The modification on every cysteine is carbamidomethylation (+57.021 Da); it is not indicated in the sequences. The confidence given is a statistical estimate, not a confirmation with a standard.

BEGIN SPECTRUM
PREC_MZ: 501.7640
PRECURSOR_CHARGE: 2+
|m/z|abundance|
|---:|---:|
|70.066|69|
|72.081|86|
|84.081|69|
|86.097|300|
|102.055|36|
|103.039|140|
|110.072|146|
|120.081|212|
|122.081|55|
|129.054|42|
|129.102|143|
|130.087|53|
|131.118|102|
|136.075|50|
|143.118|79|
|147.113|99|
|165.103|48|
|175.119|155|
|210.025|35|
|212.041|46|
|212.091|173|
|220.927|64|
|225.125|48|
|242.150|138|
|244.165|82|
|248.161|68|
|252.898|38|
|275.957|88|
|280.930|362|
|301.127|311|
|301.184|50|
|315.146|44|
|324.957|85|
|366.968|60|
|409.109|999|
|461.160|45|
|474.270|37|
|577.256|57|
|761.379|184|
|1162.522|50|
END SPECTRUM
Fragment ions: 84.081 = imm(K-NH3), 86.097 = imm(L/I), 129.102 = y1-H2O, 130.087 = y1-NH3, 147.113 = y1, 225.125 = b2-NH3, 242.150 = b2, 577.256 = y5, 761.379 = y7
Top candidate: LQALNDNSK, 90%
PTMs: none
Molecular formula: C41H71N13O16
Theoretical neutral mass: 1001.5142 Da
Precursor error: -0.7 ppm
Backbone bonds with an ion: 3 of 8
Source protein: Protein PSP1 (PSP1, P50896)
Measured neutral mass: 1001.513 Da
Stretches of unproven order: L1-Q2, A3-L4, N5-S8

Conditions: Species in the dataset: Chlamydomonas reinhardtii and Saccharomyces cerevisiae. Sample conditions: material: cell lysate; medium: full medium with 2% glucose; extract: GFP-Trap co-immunoprecipitation, on-bead tryptic digest. The digesting enzyme was trypsin. Spectrometer: Q Exactive HF. The peak lists were processed by MaxQuant, which moves fragments of known charge to their 1+ m/z.